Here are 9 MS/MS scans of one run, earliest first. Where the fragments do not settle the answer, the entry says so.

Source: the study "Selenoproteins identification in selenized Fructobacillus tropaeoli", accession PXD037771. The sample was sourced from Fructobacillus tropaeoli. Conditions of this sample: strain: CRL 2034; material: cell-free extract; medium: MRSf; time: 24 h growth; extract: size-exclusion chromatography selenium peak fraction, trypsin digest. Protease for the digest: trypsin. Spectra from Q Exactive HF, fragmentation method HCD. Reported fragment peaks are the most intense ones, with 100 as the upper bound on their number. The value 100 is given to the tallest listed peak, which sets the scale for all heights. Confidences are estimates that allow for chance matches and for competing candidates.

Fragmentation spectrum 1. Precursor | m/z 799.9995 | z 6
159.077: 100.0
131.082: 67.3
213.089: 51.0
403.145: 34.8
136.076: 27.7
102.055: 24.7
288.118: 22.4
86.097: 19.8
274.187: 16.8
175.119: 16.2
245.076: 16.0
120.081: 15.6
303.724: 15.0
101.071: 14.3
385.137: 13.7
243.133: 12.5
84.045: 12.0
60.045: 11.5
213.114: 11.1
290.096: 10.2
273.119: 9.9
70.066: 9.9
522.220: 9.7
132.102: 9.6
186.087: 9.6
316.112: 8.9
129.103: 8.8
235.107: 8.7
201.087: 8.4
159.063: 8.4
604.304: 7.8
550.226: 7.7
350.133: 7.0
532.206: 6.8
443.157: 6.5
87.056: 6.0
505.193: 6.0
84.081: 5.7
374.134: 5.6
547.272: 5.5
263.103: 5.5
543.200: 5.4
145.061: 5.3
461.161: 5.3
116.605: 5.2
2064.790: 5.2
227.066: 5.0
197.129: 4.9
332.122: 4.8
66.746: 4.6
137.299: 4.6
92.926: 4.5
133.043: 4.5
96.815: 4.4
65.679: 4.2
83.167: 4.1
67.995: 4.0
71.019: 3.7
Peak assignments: none made
Potential peptides: unknown

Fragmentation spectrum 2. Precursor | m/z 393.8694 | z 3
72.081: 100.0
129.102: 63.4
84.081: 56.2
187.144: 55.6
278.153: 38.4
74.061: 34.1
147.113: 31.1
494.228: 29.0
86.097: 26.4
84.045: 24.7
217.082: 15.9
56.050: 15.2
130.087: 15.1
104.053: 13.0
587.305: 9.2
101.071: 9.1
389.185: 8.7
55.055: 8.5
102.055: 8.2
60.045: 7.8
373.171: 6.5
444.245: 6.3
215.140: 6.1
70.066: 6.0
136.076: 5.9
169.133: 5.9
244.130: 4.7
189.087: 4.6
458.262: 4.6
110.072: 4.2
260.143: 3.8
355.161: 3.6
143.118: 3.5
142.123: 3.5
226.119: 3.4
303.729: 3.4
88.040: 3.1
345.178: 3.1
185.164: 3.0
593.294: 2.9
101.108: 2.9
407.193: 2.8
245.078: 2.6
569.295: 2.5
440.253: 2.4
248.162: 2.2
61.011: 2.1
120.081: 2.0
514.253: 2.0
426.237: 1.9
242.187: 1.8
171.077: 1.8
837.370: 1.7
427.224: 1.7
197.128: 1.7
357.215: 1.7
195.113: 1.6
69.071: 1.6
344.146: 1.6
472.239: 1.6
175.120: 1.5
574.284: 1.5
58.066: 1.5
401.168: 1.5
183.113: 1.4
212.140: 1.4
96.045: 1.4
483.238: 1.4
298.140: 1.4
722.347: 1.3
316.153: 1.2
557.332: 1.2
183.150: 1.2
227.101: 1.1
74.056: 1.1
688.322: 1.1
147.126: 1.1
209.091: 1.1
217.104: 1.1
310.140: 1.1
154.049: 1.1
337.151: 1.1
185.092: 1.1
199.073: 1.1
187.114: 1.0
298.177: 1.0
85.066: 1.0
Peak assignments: none made
Potential peptides: no peptide assigned

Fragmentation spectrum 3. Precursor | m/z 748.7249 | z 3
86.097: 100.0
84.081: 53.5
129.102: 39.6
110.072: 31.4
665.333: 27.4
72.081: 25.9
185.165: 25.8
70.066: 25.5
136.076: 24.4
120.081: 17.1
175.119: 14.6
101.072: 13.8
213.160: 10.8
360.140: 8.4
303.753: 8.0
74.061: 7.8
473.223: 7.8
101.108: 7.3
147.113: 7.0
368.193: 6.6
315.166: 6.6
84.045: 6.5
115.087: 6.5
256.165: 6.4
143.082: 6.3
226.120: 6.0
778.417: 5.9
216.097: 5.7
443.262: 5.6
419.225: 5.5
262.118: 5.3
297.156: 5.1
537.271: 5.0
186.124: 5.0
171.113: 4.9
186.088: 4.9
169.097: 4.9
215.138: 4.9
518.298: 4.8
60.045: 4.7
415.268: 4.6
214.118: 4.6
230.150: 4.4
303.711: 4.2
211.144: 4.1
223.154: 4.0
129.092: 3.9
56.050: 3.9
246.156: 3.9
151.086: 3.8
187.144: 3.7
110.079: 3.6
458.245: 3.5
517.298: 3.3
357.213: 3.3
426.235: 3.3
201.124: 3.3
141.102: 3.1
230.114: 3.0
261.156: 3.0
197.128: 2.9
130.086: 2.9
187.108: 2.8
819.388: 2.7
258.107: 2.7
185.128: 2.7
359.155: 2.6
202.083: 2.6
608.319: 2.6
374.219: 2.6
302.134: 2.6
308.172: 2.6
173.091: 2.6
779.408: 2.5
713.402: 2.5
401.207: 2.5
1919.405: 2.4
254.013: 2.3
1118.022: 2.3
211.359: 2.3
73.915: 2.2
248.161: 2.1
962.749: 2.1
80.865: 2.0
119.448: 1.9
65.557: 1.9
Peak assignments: none made
Potential peptides: no confident match

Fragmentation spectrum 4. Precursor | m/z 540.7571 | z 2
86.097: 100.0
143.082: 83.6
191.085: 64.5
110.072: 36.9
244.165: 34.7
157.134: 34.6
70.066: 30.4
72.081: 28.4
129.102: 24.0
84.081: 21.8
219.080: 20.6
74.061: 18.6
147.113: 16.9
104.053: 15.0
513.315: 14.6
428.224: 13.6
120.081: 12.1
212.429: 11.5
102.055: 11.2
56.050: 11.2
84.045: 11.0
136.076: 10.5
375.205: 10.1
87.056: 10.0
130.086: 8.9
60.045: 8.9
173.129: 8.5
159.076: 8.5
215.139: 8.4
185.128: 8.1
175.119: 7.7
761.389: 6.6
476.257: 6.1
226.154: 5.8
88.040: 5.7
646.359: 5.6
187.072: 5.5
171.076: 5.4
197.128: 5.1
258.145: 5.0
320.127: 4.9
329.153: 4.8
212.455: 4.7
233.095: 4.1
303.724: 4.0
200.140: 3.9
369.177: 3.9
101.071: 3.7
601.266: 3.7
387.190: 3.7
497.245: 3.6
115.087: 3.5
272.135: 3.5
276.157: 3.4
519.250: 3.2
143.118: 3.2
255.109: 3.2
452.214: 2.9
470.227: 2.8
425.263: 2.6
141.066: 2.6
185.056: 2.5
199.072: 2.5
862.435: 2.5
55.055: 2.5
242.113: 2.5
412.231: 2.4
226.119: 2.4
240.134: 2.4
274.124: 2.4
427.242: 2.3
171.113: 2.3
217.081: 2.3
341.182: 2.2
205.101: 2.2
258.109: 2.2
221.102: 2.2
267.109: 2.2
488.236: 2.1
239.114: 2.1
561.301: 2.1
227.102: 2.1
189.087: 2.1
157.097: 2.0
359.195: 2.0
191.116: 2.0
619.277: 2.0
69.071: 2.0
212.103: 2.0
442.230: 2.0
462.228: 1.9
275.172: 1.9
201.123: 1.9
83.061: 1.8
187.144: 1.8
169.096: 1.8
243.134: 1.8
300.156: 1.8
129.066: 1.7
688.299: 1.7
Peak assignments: none made
Potential peptides: not identified

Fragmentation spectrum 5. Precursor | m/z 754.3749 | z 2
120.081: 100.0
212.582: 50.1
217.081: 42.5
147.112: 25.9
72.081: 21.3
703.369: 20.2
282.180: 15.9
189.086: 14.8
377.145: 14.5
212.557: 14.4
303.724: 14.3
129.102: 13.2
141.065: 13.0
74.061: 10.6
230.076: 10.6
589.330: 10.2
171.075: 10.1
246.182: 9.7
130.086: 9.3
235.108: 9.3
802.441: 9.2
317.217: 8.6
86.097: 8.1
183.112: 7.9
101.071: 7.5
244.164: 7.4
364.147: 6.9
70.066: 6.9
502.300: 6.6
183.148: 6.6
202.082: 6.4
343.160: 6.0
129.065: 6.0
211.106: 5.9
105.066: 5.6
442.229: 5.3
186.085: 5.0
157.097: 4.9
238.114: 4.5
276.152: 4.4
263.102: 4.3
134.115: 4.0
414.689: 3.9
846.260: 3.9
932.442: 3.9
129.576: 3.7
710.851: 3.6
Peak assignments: none made
Potential peptides: none found

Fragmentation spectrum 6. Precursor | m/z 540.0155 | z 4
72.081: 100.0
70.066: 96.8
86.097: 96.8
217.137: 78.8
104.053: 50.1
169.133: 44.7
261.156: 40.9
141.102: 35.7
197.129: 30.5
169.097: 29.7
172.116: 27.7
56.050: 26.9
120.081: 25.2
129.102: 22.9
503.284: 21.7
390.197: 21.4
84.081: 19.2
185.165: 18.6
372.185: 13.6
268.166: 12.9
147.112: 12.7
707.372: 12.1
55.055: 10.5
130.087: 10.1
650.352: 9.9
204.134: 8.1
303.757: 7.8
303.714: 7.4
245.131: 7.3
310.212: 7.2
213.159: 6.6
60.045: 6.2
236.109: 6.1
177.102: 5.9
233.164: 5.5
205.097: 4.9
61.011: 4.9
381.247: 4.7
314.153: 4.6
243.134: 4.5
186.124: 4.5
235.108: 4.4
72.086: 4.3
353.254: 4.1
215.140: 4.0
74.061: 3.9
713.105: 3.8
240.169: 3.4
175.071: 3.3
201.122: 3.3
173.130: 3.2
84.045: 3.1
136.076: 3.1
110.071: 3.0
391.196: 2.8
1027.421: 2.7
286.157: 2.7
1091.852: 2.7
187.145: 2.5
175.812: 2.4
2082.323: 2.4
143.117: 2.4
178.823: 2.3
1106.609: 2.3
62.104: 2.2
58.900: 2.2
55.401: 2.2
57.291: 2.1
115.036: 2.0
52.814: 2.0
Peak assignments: none made
Potential peptides: no confident match

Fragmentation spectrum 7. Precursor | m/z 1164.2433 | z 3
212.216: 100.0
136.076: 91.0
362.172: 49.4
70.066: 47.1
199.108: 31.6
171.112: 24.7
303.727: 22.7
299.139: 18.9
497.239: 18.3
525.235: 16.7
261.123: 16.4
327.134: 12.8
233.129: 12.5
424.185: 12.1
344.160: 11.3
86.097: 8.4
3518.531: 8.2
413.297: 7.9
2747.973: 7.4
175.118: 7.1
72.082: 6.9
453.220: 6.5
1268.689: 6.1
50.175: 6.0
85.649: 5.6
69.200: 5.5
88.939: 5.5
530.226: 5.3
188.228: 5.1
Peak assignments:
136.076  imm Y
362.172  b3
70.066  imm P
199.108  b2
171.112  a2
299.139  YY-CO internal
497.239  a4
525.235  b4
261.123  PY internal
327.134  YY internal
233.129  PY-CO internal
424.185  PYY internal
344.160  b3-H2O
86.097  imm L/I
175.118  y1
72.082  imm V
Potential peptides:
1) TPYYYGTYEDENESIVTDRPSVLVLGSGPIR [0.60]

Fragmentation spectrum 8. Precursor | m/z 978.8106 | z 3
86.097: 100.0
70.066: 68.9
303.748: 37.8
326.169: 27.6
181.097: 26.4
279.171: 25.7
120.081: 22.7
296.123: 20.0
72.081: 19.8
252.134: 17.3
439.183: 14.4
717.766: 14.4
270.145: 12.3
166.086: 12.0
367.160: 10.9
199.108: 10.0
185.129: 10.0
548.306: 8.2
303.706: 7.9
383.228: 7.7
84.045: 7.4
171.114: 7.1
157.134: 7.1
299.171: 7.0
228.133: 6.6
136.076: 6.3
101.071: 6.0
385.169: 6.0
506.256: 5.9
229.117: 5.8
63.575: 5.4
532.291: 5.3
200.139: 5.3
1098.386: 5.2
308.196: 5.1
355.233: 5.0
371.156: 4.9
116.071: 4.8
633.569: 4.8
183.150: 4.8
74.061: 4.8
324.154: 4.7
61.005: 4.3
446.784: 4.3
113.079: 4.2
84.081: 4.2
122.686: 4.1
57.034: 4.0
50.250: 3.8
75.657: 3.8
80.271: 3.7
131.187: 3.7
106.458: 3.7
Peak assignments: none made
Potential peptides: unknown

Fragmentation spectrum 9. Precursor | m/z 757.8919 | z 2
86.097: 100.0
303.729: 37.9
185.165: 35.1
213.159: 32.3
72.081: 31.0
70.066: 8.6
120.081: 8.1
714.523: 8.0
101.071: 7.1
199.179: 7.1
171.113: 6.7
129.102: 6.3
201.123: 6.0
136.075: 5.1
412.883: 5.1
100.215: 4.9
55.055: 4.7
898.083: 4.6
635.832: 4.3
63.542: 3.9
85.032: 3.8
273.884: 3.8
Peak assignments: none made
Potential peptides: not identified